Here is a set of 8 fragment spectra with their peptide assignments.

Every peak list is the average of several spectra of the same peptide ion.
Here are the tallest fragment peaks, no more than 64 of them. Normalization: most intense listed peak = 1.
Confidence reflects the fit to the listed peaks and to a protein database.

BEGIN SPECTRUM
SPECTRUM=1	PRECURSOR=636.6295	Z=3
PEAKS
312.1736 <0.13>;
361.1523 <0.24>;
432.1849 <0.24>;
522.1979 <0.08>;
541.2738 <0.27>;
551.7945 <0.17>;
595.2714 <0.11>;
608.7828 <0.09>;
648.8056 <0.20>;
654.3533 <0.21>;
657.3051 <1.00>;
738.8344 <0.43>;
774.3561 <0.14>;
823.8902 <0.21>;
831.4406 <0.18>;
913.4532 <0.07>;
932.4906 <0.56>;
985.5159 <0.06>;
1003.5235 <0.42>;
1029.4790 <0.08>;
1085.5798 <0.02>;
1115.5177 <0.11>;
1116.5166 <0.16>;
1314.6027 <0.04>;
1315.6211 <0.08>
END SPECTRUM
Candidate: TC(cam)VAYPTSDC(cam)VIQTHR, 99%
Marked peaks:
* 312.1736 = y2
* 541.2738 = y4
* 654.3533 = y5
* 913.4532 = y7
* 1115.5177 = y9
* 608.7828 = y10^2
* 657.3051 = y11^2
* 738.8344 = y12^2
* 774.3561 = y13^2
* 823.8902 = y14^2
* 361.1523 = b3
* 432.1849 = b4
* 648.8056 = y11-NH3^2

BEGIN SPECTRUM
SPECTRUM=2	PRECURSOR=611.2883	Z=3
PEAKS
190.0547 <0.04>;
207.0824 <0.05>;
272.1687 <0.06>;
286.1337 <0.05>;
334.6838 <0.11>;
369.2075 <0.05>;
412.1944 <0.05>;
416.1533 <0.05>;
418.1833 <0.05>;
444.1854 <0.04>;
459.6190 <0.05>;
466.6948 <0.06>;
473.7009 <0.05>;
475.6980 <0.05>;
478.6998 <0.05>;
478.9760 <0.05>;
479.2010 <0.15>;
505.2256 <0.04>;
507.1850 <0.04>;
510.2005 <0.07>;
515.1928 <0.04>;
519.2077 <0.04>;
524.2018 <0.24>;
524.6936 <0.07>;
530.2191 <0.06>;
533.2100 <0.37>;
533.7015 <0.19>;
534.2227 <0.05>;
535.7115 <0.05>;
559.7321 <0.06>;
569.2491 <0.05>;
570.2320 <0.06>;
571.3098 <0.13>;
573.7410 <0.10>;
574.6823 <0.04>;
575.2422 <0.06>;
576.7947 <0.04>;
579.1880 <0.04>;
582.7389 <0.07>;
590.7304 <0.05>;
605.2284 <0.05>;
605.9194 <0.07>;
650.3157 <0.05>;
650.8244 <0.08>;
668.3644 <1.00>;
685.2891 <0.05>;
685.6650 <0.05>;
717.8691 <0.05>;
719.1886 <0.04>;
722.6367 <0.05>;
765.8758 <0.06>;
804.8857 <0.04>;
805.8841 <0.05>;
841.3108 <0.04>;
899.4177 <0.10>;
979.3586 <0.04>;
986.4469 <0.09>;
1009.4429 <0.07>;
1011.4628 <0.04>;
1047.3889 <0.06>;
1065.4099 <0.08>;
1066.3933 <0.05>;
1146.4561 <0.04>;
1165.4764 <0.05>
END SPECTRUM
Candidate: SHGNHPTSC(cam)SVPGLEPR, 90%
Marked peaks:
* 272.1687 = y2
* 571.3098 = y5
* 668.3644 = y6
* 334.6838 = y6^2
* 650.3157 = y12^2
* 533.2100 = b5
* 1065.4099 = b10
* 582.7389 = b11^2
* 207.0824 = b2-H2O
* 515.1928 = b5-H2O
* 1047.3889 = b10-H2O
* 524.2018 = b10-H2O^2
* 524.6936 = b10-NH3^2
* 1146.4561 = b11-H2O
* 573.7410 = b11-H2O^2
* 505.2256 = a5
* 286.1337 = internal PTS
* 444.1854 = internal C(cam)SVP
* 534.2227 = b5 iso1

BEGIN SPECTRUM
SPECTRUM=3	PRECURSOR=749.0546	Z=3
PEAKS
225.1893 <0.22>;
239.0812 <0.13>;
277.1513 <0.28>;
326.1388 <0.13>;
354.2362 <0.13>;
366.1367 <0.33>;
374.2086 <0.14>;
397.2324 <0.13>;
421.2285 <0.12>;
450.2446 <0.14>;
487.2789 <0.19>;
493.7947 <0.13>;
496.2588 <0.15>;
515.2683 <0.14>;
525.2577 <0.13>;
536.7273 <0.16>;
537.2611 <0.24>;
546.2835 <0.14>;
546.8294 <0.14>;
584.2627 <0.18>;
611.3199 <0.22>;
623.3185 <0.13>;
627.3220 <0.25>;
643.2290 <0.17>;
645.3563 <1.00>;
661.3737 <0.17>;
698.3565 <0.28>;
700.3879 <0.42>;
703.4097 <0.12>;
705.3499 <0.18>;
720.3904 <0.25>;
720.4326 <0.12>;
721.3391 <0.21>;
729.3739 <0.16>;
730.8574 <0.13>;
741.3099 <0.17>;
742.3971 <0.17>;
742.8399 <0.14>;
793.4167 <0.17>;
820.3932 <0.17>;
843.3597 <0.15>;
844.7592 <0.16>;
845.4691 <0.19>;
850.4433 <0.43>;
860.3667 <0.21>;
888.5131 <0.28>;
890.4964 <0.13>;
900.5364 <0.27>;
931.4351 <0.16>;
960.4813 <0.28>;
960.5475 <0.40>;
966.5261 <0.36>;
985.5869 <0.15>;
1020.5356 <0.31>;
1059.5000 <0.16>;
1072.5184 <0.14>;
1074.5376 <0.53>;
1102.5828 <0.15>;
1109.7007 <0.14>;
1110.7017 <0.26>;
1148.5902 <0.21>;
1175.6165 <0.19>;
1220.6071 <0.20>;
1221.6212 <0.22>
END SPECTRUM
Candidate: QGVDMEVTVLVNDTVGTLAAGR, 90%
Marked peaks:
* 374.2086 = y4
* 645.3563 = y7
* 845.4691 = y9
* 1074.5376 = y11
* 860.3667 = b8
* 1072.5184 = b10
* 643.2290 = b6-NH3
* 741.3099 = b7-H2O

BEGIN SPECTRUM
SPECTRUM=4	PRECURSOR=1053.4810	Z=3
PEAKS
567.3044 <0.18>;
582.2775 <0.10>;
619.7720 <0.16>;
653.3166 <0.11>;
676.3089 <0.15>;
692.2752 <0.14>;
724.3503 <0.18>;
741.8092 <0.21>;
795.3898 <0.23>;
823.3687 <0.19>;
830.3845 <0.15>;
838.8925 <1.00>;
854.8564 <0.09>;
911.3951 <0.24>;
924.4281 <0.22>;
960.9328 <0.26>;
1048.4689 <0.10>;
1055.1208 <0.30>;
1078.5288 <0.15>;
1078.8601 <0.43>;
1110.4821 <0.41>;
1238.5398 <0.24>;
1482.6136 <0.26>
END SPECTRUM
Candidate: QVPGAEAAAQDDDDVPELVQGETFEEAAEK, 90%
Marked peaks:
* 676.3089 = y6
* 823.3687 = y7
* 924.4281 = y8
* 1110.4821 = y10
* 1238.5398 = y11
* 619.7720 = y11^2
* 838.8925 = y15^2
* 582.2775 = b6
* 653.3166 = b7
* 724.3503 = b8
* 795.3898 = b9
* 1482.6136 = b15
* 830.3845 = y15-NH3^2
* 567.3044 = internal PELVQ

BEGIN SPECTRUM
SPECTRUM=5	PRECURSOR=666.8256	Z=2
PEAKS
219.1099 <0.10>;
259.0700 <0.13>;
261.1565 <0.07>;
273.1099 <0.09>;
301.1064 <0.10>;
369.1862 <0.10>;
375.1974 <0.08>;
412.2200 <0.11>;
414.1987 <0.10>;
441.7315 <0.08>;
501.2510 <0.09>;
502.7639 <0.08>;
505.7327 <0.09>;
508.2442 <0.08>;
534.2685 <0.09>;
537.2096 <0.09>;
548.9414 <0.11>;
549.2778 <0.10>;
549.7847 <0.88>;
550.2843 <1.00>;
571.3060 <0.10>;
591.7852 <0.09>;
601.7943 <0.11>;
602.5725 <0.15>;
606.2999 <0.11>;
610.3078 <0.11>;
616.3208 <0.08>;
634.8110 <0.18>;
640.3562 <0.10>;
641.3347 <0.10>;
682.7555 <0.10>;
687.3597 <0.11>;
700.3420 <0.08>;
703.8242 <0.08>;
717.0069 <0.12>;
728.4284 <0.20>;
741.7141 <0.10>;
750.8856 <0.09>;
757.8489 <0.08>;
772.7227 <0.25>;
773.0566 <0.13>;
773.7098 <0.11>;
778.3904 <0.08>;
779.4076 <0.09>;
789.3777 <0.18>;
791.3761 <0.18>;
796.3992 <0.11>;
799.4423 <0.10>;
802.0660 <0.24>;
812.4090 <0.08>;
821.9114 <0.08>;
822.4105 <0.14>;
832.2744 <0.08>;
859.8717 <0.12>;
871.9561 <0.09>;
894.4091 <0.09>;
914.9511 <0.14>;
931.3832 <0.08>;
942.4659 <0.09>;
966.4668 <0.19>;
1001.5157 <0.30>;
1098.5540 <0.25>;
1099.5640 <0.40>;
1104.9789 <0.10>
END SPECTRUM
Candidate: SM(ox)PPIWAEVMR, 90%
Marked peaks:
* 534.2685 = y4
* 791.3761 = y6
* 1001.5157 = y8
* 501.2510 = y8^2
* 1098.5540 = y9
* 549.7847 = y9^2
* 634.8110 = p-CH4SO^2
* 550.2843 = y9^2 iso1

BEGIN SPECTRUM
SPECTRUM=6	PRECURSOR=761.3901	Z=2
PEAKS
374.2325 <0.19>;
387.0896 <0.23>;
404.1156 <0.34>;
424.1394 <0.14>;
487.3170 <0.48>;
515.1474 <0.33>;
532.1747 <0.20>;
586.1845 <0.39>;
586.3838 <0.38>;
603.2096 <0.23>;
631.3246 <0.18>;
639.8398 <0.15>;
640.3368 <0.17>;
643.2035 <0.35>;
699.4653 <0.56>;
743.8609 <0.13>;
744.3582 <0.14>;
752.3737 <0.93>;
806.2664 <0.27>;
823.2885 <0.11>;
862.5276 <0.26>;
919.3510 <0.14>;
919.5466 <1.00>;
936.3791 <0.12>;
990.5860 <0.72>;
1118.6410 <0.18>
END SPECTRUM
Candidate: QDC(cam)QAGYLVLQVK, 99%
Marked peaks:
* 374.2325 = y3
* 487.3170 = y4
* 586.3838 = y5
* 699.4653 = y6
* 862.5276 = y7
* 919.5466 = y8
* 990.5860 = y9
* 1118.6410 = y10
* 639.8398 = y11^2
* 404.1156 = b3
* 532.1747 = b4
* 603.2096 = b5
* 823.2885 = b7
* 936.3791 = b8
* 631.3246 = y11-NH3^2
* 387.0896 = b3-NH3
* 515.1474 = b4-NH3
* 586.1845 = b5-NH3
* 643.2035 = b6-NH3
* 806.2664 = b7-NH3
* 919.3510 = b8-NH3
* 752.3737 = p-H2O^2
* 640.3368 = y11^2 iso1

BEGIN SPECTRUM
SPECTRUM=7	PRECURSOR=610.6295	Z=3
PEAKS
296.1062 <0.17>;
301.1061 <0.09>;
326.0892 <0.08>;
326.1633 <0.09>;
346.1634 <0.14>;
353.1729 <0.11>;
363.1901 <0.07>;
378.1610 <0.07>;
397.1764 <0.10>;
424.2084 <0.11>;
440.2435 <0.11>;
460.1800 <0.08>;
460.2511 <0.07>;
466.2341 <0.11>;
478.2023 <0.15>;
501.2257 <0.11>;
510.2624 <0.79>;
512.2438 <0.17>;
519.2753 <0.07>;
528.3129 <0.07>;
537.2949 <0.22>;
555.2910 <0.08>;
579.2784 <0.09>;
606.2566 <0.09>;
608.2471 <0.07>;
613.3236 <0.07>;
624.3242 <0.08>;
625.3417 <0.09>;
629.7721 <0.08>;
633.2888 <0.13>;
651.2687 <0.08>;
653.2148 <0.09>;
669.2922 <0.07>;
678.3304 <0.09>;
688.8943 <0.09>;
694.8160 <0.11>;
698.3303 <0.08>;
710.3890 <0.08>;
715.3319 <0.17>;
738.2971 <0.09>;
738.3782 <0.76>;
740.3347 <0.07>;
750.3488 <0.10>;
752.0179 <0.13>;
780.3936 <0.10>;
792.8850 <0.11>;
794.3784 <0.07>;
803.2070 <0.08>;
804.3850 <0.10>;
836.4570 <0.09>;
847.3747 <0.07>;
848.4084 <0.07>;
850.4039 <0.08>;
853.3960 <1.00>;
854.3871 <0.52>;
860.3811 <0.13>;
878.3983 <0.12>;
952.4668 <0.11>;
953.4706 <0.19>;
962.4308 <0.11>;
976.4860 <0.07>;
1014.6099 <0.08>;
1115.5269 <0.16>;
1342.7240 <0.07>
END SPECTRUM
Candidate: SSAPVIC(cam)YVDDLFTSR, 99%
Marked peaks:
* 363.1901 = y3
* 510.2624 = y4
* 738.3782 = y6
* 853.3960 = y7
* 952.4668 = y8
* 1115.5269 = y9
* 694.8160 = y11^2
* 792.8850 = y13^2
* 715.3319 = b7
* 878.3983 = b8
* 346.1634 = y3-NH3
* 629.7721 = y10-NH3^2
* 424.2084 = b5-H2O
* 537.2949 = b6-H2O
* 860.3811 = b8-H2O
* 850.4039 = a8
* 378.1610 = internal YVD
* 854.3871 = y7 iso1

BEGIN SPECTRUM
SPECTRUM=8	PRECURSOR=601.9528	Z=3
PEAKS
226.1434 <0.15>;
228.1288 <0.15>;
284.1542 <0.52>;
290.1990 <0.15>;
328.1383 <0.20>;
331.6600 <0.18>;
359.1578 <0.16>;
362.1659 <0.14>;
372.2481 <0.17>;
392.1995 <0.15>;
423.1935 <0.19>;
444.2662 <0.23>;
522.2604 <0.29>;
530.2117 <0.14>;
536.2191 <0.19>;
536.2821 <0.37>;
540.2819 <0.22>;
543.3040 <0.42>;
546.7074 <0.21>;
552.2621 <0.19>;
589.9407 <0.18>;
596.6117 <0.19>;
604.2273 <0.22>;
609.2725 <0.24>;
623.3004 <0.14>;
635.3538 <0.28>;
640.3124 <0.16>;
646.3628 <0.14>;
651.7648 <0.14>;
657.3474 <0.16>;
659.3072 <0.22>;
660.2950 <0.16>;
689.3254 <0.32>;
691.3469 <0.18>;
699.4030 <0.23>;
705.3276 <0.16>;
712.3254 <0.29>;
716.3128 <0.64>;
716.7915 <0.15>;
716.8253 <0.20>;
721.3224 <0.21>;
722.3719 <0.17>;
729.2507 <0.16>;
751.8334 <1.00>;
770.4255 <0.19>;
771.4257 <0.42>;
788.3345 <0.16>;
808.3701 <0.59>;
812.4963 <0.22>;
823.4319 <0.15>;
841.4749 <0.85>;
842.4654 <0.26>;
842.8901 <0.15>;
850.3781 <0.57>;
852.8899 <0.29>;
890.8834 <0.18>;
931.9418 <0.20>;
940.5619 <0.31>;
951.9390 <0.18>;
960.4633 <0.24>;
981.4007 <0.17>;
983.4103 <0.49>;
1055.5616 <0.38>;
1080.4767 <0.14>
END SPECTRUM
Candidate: TSIADVHVMC(cam)MDLSPK, 99%
Marked peaks:
* 444.2662 = y4
* 850.3781 = y7
* 981.4007 = y8
* 1080.4767 = y9
* 609.2725 = y10^2
* 716.3128 = y12^2
* 751.8334 = y13^2
* 808.3701 = y14^2
* 823.4319 = b8
* 842.8901 = y15-H2O^2
* 284.1542 = b3-H2O
* 423.1935 = internal ADVH
* 716.8253 = y12^2 iso1

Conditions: The sample material stems from Zea mays. How were the ions fragmented? By CID.